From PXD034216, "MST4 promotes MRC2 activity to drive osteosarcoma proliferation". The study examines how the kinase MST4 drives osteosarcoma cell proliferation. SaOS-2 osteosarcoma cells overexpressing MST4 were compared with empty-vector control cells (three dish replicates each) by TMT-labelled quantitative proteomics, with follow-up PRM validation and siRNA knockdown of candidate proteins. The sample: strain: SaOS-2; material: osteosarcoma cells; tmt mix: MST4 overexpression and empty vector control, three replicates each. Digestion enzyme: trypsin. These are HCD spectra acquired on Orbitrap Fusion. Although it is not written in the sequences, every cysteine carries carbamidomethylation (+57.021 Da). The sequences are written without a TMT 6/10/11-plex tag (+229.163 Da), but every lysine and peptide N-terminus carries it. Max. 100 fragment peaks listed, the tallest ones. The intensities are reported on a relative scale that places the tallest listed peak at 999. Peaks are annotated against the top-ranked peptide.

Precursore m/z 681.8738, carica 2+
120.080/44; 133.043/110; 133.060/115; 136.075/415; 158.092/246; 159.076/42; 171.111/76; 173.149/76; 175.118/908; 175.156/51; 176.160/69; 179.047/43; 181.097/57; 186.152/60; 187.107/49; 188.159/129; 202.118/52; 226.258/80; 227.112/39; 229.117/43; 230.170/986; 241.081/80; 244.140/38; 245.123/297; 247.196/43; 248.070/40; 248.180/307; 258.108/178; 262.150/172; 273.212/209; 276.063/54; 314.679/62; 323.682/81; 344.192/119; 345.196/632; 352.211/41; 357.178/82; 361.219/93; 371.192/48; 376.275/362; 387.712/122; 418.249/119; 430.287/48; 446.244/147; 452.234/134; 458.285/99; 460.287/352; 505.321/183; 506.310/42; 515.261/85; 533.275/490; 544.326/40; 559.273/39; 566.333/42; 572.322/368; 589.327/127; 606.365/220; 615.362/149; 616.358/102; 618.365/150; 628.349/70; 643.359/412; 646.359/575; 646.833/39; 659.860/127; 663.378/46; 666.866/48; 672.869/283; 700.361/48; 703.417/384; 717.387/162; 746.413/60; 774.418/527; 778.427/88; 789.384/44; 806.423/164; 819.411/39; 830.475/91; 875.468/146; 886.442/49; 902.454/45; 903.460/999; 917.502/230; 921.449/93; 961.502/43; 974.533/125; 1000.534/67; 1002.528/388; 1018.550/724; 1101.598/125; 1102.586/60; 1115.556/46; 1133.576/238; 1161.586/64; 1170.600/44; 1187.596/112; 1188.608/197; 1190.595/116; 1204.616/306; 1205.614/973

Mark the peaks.
175.12 y1 +R; 262.15 y2 +S; 361.22 y3 +V; 460.29 y4 +V; 589.33 y5 +E; 717.39 y6 +Q; 830.48 y7 +I; 917.50 y8 +S; 1018.55 y9 +T; 345.20 b1 +D; 446.24 b2 +T; 533.28 b3 +S; 646.36 b4 +I; 774.42 b5 +Q; 903.46 b6 +E; 1002.53 b7 +V; 1101.60 b8 +V; 158.09 y1-NH3; 244.14 y2-H2O; 245.12 y2-NH3; 344.19 y3-NH3; 700.36 y6-NH3; 1000.53 y9-H2O; 515.26 b3-H2O; 628.35 b4-H2O; 418.25 a2; 618.37 a4; 875.47 a6; 974.53 a7; 672.87 parent-H2O++; 187.11 internal VS; 229.12 internal EV; 258.11 internal QE; 357.18 internal QEV; 371.19 internal IQE; 230.17 cleaved tag

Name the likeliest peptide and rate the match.
1) DTSIQEVVSR: 99%

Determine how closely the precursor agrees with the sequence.
Error -1.7 ppm vs. calculated m/z 681.8750.

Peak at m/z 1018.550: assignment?
The peak at m/z 1018.550 belongs to y9, i.e. the last 9 residues (TSIQEVVSR), charge 1+.

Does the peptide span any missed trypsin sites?
No.

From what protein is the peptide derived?
MAP7 domain-containing protein 3 (MAP7D3, Q8IWC1), residues 820 to 829.